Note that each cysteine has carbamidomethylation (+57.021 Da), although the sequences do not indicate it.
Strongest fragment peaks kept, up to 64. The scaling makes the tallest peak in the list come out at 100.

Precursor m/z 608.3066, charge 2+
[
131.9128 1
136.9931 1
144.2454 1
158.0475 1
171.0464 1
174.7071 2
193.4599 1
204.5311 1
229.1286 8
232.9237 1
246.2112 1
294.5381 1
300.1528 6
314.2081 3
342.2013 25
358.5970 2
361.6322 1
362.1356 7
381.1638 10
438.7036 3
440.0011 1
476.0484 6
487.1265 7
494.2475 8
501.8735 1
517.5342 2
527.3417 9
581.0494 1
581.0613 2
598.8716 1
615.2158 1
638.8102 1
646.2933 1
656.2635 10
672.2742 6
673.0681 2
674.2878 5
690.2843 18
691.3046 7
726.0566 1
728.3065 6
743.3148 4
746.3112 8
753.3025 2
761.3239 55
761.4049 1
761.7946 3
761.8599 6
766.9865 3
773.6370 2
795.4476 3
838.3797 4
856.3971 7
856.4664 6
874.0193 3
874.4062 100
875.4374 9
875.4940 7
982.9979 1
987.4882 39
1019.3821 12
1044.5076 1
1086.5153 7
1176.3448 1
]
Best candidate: DLILADY[+79.9663]GKK
Match confidence: fairly confident, 90%
Alternatives: none
PTMs: phosphorylation on Y7
Error: +3.2 ppm
Explained intensity: 60%
Cleavages seen: 4 of 9
From protein: Pre-mRNA-processing-splicing factor 8 (PRPF8, Q6P2Q9)
Position in protein: 1985-1994
Order taken from the database: D1-L2, D6-K10
Peak labels:
874.4062 y7
761.3239 y6
987.4882 y8
342.2013 b3
690.2843 y5
381.1638 y6^2
494.2475 y8^2
856.3971 y7-H2O
672.2742 y5-H2O
300.1528 internal LAD
743.3148 y6-H2O
314.2081 a3

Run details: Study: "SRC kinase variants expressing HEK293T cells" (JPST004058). Sample from Homo sapiens. Conditions of this sample: strain: HEK293T; material: cell lysate; extract: TiO2 phosphopeptide enrichment. Proteins were subjected to digestion with trypsin.